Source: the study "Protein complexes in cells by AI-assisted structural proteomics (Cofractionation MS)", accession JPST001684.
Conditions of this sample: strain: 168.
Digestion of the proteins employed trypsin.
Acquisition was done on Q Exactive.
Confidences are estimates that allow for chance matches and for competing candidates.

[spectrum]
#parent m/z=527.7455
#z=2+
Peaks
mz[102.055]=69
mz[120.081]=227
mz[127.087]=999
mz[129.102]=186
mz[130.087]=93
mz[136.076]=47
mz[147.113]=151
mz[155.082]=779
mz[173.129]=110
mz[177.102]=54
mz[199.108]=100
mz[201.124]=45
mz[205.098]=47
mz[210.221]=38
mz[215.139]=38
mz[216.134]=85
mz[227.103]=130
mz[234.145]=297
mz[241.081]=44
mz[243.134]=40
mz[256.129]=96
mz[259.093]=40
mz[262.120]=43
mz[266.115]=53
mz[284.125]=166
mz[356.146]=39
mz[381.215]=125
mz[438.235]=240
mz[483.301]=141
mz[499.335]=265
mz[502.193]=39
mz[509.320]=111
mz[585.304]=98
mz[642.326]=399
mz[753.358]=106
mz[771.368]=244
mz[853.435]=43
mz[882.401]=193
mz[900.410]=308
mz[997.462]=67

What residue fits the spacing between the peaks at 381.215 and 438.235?
The interval measures 57.020 and matches glycine (G), residue mass 57.021.

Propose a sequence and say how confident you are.
GPEEGFGFSK (0.99)

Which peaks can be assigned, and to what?
- 102.055: immonium E
- 120.081: immonium F
- 127.087: a2
- 129.102: y1-H2O
- 130.087: y1-NH3
- 147.113: y1
- 155.082: b2
- 177.102: int GF-CO
- 199.108: int PE-CO
- 205.098: int GF
- 216.134: y2-H2O
- 227.103: int PE
- 234.145: y2
- 241.081: int EE-H2O
- 256.129: a3
- 259.093: int EE
- 262.120: int GFG
- 266.115: b3-H2O
- 284.125: b3
- 356.146: int PEE
- 381.215: y3
- 438.235: y4
- 585.304: y5
- 642.326: y6
- 753.358: y7-H2O
- 771.368: y7
- 882.401: y8-H2O
- 900.410: y8
- 997.462: y9

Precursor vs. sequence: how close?
The mass error is -0.3 ppm, as the calculated m/z is 527.7456.

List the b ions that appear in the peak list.
b2 and b3.

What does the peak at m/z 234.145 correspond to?
The m/z 234.145 peak is y2, meaning the last 2 residues (SK), charge 1+.

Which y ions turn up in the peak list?
y1, y2, y3, y4, y5, y6, y7, y8 and y9.